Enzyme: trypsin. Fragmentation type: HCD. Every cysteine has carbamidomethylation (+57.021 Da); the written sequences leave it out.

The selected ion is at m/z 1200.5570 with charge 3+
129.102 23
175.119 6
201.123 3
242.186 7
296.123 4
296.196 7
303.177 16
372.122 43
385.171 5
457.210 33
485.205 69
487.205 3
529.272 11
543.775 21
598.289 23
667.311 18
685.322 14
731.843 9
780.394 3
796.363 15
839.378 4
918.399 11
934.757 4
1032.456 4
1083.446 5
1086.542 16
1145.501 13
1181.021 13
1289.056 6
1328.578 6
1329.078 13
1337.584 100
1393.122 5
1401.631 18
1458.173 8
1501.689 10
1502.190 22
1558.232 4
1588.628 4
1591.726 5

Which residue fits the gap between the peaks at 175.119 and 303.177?
The gap comes to 128.058. The residue that fits is glutamine (Q), residue mass 128.059.

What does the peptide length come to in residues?
31 residues.

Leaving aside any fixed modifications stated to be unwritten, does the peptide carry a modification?
Yes - cyclisation to pyroglutamate on the N-terminus.

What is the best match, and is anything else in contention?
[Gln->pyro-Glu]-QEMLLSLKPSEAPELDEDEGFGDWSQRPEQR (confidence 99%)

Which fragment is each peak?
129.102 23 ?
175.119 6 y1
201.123 3 internal LS
242.186 7 internal LK
296.123 4 ?
296.196 7 ?
303.177 16 y2
372.122 43 b3
385.171 5 internal PSEA
457.210 33 a4
485.205 69 b4
487.205 3 internal ELDE
529.272 11 y4
543.775 21 y8^2+
598.289 23 b5
667.311 18 b6-18
685.322 14 b6
731.843 9 y12^2+
780.394 3 b7-18
796.363 15 y13^2+
839.378 4 ?
918.399 11 y15^2+
934.757 4 ?
1032.456 4 y17^2+
1083.446 5 ?
1086.542 16 y8
1145.501 13 y19^2+
1181.021 13 y20^2+
1289.056 6 y22^2+
1328.578 6 y23-18^2+
1329.078 13 y23-17^2+
1337.584 100 y23^2+
1393.122 5 y24-17^2+
1401.631 18 y24^2+
1458.173 8 ?
1501.689 10 y26^2+
1502.190 22 y26^2+ isotope
1558.232 4 y27^2+
1588.628 4 ?
1591.726 5 y13

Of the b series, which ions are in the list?
b3, b4, b5 and b6.

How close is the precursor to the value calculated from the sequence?
Using the theoretical m/z of 1200.5580, one obtains an error of -0.8 ppm.